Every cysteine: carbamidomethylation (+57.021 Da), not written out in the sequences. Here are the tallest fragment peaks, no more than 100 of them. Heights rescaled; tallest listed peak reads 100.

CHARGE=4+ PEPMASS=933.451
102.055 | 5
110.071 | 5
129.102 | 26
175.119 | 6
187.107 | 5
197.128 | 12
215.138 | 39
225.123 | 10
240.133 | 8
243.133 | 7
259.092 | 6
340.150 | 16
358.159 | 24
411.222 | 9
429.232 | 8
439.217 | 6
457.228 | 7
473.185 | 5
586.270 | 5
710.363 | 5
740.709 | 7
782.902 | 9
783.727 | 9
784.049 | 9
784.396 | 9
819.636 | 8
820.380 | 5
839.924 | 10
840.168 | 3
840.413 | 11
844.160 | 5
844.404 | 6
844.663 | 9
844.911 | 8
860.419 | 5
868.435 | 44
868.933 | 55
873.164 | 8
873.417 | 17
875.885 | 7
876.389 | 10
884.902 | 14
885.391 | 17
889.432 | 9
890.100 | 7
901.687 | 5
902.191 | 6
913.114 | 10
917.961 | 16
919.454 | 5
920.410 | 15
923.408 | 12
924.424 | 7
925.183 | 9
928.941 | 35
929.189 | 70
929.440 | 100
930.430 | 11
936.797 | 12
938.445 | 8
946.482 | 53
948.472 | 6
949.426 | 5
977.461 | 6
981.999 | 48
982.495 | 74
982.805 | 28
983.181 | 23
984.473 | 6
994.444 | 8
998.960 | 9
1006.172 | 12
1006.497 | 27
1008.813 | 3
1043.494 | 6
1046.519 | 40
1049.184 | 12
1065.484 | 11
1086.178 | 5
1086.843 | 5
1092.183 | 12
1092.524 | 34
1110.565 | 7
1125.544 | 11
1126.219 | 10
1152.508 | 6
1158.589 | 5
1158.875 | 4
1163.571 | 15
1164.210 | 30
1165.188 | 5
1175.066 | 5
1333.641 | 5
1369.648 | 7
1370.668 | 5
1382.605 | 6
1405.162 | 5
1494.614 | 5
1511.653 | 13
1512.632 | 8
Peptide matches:
- ELDVEEAHAASTEEKEAGVGNGTCAPVRLPFSGFR [0.99]
Chemical formula: C159H248N46O56S
Backbone bonds with an ion: 21 of 34
Species: Homo sapiens
Neutral mass: 3729.775 Da
Residues the ladder does not order: E1-L2, T12-E13, G22-L29, P30-F34
Labelled peaks:
929.44  parent-NH3(4+) isotope
982.50  y28(3+)
929.19  parent-NH3(4+)
868.93  y16(2+) isotope
946.48  y18(2+)
982.00  y19(2+)
868.44  y16(2+)
1046.52  y20(2+)
215.14  a2
928.94  parent-H2O(4+)
1092.52  y31(3+) isotope
358.16  b3
917.96  y17(2+)
340.15  b3-H2O
1163.57  y33(3+)
920.41  b17(2+)
884.90  b16(2+)
1511.65  b14
936.80  y27(3+)
197.13  PV internal
923.41  b8
1049.18  y30(3+)
1006.17  y29(3+)
1092.18  y31(3+)
1065.48  b10
913.11  y26(3+)
876.39  b16-NH3(2+)
225.12  b2-H2O
839.92  y15(2+)
889.43  y25(3+)
782.90  y14(2+)
783.73  y22(3+)
429.23  a4
994.44  b9
875.89  b16-H2O(2+)
1110.57  y21(2+)
243.13  b2
740.71  y21(3+)
457.23  b4
844.40  y32(4+) isotope
439.22  b4-H2O
259.09  EE internal
175.12  y1
1152.51  b11
1382.61  b13
860.42  y24(3+)
102.06  a1
586.27  b5
1333.64  y25(2+)
820.38  b15(2+)
110.07  imm(H)
710.36  y6
473.19  DVEE internal
844.16  y32(4+)

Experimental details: Taxon: Homo sapiens. The sample: extract: whole proteome; method: triplex SILAC (light/medium/heavy), basic reversed-phase fractionation, Q Exactive; silac mix: light lenalidomide 1 uM, medium lenalidomide 10 uM, heavy DMSO; fraction: 10. The proteins underwent trypsin digestion. Fragmented by HCD.